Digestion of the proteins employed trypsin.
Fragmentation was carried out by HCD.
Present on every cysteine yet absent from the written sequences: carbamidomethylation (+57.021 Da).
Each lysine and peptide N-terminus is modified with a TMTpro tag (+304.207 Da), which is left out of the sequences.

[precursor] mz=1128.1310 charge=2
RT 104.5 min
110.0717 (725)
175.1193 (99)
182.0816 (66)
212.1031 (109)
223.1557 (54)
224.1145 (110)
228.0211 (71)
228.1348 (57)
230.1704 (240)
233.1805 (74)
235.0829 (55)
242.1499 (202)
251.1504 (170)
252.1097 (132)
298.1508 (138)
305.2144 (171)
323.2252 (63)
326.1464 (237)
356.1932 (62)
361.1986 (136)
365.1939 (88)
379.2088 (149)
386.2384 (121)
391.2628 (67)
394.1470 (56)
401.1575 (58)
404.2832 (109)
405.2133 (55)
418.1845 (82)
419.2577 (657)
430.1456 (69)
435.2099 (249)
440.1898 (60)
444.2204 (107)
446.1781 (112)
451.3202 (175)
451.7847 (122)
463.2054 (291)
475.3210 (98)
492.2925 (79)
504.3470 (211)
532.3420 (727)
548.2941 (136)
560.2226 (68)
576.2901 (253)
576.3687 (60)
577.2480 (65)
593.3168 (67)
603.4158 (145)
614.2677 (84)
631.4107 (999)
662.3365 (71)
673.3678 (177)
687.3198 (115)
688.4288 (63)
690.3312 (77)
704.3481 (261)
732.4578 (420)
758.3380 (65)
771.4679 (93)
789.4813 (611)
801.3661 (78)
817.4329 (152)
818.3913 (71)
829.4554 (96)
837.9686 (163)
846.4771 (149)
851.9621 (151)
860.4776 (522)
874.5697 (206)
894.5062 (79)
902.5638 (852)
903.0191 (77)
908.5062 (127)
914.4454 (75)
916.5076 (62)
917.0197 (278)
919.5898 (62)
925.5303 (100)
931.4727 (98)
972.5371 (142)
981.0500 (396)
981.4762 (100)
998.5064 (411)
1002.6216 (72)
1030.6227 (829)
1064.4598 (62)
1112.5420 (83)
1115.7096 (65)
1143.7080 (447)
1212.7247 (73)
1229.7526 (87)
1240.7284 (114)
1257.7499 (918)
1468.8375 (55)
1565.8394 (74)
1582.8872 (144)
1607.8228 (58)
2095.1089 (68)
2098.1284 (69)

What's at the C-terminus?
Y, tyrosine.

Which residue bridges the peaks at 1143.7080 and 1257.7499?
The gap amounts to 114.0419; the matching residue is asparagine (N) at residue mass 114.0429.

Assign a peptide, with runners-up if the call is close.
NLVTGIQLNPNNHLQLY, probability 99%

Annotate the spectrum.
182.0816 (y1), 673.3678 (y5), 998.5064 (y8), 1112.5420 (y9), 419.2577 (b1), 532.3420 (b2), 631.4107 (b3), 732.4578 (b4), 789.4813 (b5), 902.5638 (b6), 1030.6227 (b7), 1143.7080 (b8), 1257.7499 (b9), 1468.8375 (b11), 1582.8872 (b12), 860.4776 (b13^2), 917.0197 (b14^2), 981.0500 (b15^2), 405.2133 (y3-H2O), 981.4762 (y8-NH3), 1607.8228 (y14-NH3), 771.4679 (b5-H2O), 1240.7284 (b9-NH3), 851.9621 (b13-NH3^2), 908.5062 (b14-NH3^2), 972.5371 (b15-NH3^2), 391.2628 (a1), 504.3470 (a2), 603.4158 (a3), 874.5697 (a6), 1002.6216 (a7), 1115.7096 (a8), 1229.7526 (a9), 212.1031 (int NP), 223.1557 (int HL-CO), 224.1145 (int NH-CO), 228.1348 (int LN), 242.1499 (int IQ), 251.1504 (int HL), 252.1097 (int NH), 326.1464 (int NPN), 356.1932 (int QLN), 365.1939 (int NHL), 379.2088 (int HLQ), 440.1898 (int NPNN), 463.2054 (int PNNH), 492.2925 (int HLQL), 576.2901 (int PNNHL), 704.3481 (int PNNHLQ), 110.0717 (H immonium), 305.2144 (cleaved tag)

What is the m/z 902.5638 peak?
Assignment for m/z 902.5638: b6, i.e. the first 6 residues (NLVTGI), charge 1+.